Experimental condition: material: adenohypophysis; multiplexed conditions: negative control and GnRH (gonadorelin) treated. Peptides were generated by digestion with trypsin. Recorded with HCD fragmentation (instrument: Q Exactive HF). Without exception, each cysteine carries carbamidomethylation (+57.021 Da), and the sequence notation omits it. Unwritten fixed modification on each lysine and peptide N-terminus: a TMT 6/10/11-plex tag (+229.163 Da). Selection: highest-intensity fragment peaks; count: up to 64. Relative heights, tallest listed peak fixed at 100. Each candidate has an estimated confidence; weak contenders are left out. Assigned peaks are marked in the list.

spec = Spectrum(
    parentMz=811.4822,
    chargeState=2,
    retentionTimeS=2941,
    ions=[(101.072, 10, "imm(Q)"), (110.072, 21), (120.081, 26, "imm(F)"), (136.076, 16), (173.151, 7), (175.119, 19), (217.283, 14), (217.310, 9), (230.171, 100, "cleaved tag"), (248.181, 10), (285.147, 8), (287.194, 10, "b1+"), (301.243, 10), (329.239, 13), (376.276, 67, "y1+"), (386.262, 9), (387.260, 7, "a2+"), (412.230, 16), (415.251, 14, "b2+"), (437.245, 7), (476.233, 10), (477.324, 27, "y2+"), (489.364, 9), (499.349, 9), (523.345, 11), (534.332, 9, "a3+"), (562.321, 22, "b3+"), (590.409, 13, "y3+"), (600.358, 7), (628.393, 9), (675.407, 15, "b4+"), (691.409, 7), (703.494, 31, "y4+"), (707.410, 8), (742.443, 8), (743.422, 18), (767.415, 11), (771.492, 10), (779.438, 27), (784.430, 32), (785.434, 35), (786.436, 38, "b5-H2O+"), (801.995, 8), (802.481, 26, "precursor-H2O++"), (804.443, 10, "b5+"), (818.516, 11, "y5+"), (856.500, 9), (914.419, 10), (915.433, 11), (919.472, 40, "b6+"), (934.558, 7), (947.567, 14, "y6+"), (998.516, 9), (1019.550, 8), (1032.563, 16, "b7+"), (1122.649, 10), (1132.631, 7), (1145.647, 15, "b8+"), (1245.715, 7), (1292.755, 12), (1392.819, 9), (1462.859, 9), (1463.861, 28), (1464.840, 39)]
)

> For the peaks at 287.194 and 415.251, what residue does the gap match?
The gap equals 128.057 and corresponds to glutamine (Q), which has a residue mass of 128.059.

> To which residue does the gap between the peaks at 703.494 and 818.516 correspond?
The match is aspartate (D): gap 115.022, residue mass 115.027.

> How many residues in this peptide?
Residue count: 10.

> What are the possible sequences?
GQFIEDLITK
How sure: 99%

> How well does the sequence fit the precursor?
Calculated m/z 811.4819 implies an error of +0.4 ppm.

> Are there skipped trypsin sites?
None were missed.

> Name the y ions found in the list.
y1, y2, y3, y4, y5 and y6.